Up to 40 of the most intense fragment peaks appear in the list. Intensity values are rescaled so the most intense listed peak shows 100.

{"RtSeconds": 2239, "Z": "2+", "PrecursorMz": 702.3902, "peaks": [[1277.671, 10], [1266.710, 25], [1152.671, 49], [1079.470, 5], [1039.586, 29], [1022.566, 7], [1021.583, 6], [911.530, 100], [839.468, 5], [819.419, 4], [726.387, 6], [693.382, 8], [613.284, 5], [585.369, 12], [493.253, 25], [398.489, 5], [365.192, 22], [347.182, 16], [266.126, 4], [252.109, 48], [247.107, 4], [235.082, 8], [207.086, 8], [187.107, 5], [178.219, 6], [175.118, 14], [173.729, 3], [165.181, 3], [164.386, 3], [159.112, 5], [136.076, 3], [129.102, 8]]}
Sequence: HNLQPTQPSLIR
Match probability: 0.99
Also possible: none in contention
PTMs: none
Elemental formula: C61H102N20O18
Precursor mass error: -1.6 ppm
Backbone bonds with an ion: 6 of 11
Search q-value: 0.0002
Protein's organism: Homo sapiens
Neutral mass: 1402.766 Da
Termini: one end was not made by the enzyme
Order taken from the database: P5-Q7, P8-I11
Peak annotations:
175.118  y1
235.082  b2-NH3
252.109  b2
347.182  b3-H2O
365.192  b3
493.253  b4
585.369  y5
693.382  p-H2O 2+
911.530  y8
1021.583  y9-H2O
1022.566  y9-NH3
1039.586  y9
1152.671  y10
1266.710  y11

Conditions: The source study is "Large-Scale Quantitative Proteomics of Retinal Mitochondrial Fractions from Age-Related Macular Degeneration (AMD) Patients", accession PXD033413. Biological source: Homo sapiens. Experimental condition: material: retinal pigment epithelium, organelle-enriched fraction; clinical group: early AMD (Minnesota Grading System stage 2). The proteins underwent trypsin digestion. The mass spectrometer was Orbitrap Fusion Lumos.